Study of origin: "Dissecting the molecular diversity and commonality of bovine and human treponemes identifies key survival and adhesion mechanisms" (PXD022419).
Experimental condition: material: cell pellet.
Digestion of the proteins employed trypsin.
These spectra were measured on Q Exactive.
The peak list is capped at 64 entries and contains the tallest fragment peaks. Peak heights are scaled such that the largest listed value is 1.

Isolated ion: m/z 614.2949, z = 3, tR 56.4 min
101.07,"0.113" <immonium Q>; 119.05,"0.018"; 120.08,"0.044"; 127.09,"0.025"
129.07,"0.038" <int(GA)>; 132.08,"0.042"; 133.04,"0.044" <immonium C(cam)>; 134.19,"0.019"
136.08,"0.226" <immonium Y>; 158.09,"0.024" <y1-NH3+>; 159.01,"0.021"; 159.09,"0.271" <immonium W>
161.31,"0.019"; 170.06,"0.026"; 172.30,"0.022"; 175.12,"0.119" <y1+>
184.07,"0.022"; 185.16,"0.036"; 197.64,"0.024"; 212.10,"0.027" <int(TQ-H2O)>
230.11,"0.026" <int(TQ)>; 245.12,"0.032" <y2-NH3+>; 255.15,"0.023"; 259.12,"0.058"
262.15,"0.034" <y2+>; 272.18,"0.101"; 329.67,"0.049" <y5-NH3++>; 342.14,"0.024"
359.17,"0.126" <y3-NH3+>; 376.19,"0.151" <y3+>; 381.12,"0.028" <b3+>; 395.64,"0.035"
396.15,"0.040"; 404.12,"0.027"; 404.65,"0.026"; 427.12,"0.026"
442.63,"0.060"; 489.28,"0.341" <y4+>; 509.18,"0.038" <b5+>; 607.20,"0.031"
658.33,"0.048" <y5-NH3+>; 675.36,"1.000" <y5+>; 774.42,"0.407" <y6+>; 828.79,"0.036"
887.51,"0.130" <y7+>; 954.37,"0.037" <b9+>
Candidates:
1) YGC(cam)GADTTQLVWINSR [0.99]
Modified residues: carbamidomethylation on C3; Chemical formula: C79H121N23O26S; Cleavages seen: 9 of 15; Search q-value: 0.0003; From protein: Extracellular solute-binding protein (HMPREF9195_01649, A0AA87TEN7); Location: 411-426; Neutral mass: 1839.863 Da; Residues whose order the peaks leave open: Y1-C3, G4-A5, D6-Q9